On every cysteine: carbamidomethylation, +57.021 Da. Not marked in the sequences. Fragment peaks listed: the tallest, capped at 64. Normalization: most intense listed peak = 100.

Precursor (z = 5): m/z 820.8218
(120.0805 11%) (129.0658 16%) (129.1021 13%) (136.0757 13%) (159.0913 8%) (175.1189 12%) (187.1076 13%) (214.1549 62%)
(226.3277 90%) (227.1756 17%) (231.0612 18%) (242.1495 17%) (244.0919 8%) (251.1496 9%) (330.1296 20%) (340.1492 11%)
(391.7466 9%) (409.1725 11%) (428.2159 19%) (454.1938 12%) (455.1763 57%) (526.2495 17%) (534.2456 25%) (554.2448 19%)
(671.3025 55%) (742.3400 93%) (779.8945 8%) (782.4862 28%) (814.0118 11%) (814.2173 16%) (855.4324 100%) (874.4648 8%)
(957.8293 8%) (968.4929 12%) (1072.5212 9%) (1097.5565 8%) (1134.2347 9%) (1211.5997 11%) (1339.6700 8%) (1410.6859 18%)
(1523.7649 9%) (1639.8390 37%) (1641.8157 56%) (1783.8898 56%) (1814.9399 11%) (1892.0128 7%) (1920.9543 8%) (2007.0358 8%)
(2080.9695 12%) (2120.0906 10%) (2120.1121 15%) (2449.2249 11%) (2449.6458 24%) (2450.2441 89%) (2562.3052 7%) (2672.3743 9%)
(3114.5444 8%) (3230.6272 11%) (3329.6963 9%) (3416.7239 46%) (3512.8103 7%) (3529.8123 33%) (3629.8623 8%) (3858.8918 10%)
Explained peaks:
imm. Y 136.0757
y1 175.1189
internal SV 187.1076
a2 214.1549
internal LI 227.1756
internal DD 231.0612
b2 242.1495
internal NE 244.0919
internal DDV 330.1296
b3-17 340.1492
y7^2 428.2159
b4-18 454.1938
b4-17 455.1763
y4 534.2456
b5-17 554.2448
y5 671.3025
y6 742.3400
y7 855.4324
y9 1097.5565
y10 1211.5997
y12 1410.6859
y13 1523.7649
y15 1783.8898
y32^2 1814.9399
y16 1920.9543
y17 2080.9695
b24-18 2672.3743
b28-18 3114.5444
y28 3230.6272
y29 3329.6963
y30 3416.7239
y31-17 3512.8103
y31 3529.8123
y34 3858.8918
Assignment: QIDDVLSVASVRPAVLQVECHPYLAQNELIAHCQAR (confidence 99%)
Mods: only the fixed ones | Formula: C177H287N53O55S2 | Monoisotopic mass: 4099.0732 Da | Protein match: Aldo-keto reductase family 1 member A1 (Akr1a1, P51635) | Residues: 168-203 | Organism: Rattus norvegicus | Neutral mass: 4099.073 Da | Residues whose order the peaks leave open: Q1-I2, A9-E19, P22-Y23, A25-Q26, E28-L29, C33-A35

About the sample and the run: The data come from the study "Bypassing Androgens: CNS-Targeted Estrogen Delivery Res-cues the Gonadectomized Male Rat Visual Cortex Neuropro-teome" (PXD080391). Derived from Rattus norvegicus. Protease: trypsin. MS/MS acquired on Orbitrap Exploris 480.